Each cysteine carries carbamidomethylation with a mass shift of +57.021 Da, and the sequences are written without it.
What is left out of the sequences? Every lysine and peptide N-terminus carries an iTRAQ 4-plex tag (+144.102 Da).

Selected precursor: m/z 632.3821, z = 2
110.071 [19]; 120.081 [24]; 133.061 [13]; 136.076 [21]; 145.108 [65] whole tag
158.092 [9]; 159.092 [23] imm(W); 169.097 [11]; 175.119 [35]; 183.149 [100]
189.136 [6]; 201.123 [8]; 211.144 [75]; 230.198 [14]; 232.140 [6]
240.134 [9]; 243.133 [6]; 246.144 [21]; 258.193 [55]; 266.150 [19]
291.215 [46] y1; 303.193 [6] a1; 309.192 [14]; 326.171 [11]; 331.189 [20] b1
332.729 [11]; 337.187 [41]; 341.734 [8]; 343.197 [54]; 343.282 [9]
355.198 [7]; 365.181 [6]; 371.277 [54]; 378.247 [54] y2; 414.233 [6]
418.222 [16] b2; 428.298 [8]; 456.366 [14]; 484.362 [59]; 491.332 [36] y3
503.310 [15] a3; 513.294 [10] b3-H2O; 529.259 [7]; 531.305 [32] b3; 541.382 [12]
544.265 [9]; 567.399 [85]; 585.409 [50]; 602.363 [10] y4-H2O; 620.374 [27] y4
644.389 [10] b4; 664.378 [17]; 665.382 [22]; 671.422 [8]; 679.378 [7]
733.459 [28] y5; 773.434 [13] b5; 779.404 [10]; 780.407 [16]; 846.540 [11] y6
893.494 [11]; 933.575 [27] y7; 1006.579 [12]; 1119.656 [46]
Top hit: WSLLELSK - 99%
PTMs: only the fixed ones
Molecular formula: C54[13C]6H98N12[15N]2O15
Error: +1.5 ppm
Share of listed intensity explained: 30%
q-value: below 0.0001
Protein: Dynein axonemal heavy chain 2 (Dnah2, P0C6F1)
Protein positions: 877-884

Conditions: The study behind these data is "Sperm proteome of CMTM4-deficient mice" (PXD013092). Sample: Mus musculus. Experimental condition: material: sperm; itraq mix: Cmtm4 knockout and wild type. The peptides result from digestion with trypsin. MS used: Q Exactive.